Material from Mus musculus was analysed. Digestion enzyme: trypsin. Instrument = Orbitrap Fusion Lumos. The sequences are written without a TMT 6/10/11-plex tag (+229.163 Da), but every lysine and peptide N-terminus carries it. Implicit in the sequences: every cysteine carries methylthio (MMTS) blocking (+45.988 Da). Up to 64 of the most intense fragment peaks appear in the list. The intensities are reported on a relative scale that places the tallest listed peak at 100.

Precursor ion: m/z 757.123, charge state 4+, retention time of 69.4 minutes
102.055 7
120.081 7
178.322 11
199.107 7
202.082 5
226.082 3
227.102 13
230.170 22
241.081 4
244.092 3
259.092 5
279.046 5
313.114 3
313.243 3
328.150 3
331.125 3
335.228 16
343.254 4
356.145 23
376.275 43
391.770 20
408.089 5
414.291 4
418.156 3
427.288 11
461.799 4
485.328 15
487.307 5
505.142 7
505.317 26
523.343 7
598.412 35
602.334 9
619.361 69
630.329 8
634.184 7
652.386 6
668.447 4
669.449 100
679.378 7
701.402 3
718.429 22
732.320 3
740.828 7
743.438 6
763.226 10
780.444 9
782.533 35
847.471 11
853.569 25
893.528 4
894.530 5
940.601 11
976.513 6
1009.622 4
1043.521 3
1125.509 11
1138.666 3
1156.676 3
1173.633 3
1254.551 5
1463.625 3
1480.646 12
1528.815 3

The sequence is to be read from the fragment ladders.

Precursor at m/z 757.123 and 4+, hence neutral mass 3024.463 Da.

y ladder from the C-terminus, baseline water + proton = 19.018:
y1 376.275: +357.257 = K(+229.16)
y2 505.317: +129.042 = E
y3 619.361: +114.044 = N
y4 718.429: +99.068 = V
y5 847.471: +129.042 = E
y6 976.513: +129.042 = E
y7 1125.509: +148.996 = C(+45.99)
y8 1254.551: +129.042 = E
y10 1480.646: +226.095 = a gap (could be E + P, in either order)
Whole peptide (MH+) minus the last y ion: 1544.82 = residues not identified by this step

b series, N-terminal end first, starting from the mass of a proton (1.007):
b1 343.254: +342.247 = L/I with the terminal +229.16
b2 414.291: +71.037 = A
b3 485.328: +71.037 = A
b4 598.412: +113.084 = L/I
b5 669.449: +71.037 = A
b6 782.533: +113.084 = L/I
b7 853.569: +71.036 = A
b8 940.601: +87.032 = S
b10 1156.676: +216.075 = a gap (could be D + T, or E + S, in either order)

Between the cleavages of b 1156.676 and y 1480.646, by the precursor mass: 389.16 = residues not identified by this step

Partial sequence: LAALALAS<216.075><389.16><226.095>ECEEVNEK. Any L could be I.

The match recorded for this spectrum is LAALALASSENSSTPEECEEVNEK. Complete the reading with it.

216.075 = SE (calculated 216.075)
389.16 = NSST (calculated 389.155)
226.095 = PE (calculated 226.095)
The whole peptide comes to 3024.467 Da, against 3024.463 measured.

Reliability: 0.99
Marked peaks: 102.055 imm. E; 199.107 internal-TP; 202.082 internal-NS; 226.082 internal-EN-H2O; 227.102 internal-PE; 230.170 whole tag; 241.081 internal-EE-H2O; 244.092 internal-EN; 259.092 internal-EE; 279.046 internal-EC; 313.114 internal-SEN-H2O; 328.150 internal-TPE; 331.125 internal-SEN; 343.254 b1; 356.145 internal-PEE; 376.275 y1; 408.089 internal-EEC; 414.291 b2; 418.156 internal-SSEN; 485.328 b3; 487.307 y2-H2O; 505.142 internal-PEEC; 505.317 y2; 598.412 b4; 602.334 y3-NH3; 619.361 y3; 634.184 internal-PEECE; 669.449 b5; 701.402 y4-NH3; 718.429 y4; 732.320 y10-NH3(2+); 740.828 y10(2+); 763.226 internal-PEECEE; 782.533 b6; 847.471 y5; 853.569 b7; 940.601 b8; 976.513 y6; 1009.622 b9-H2O; 1125.509 y7; 1138.666 b10-H2O; 1156.676 b10; 1254.551 y8; 1463.625 y10-NH3; 1480.646 y10; 1528.815 b14-NH3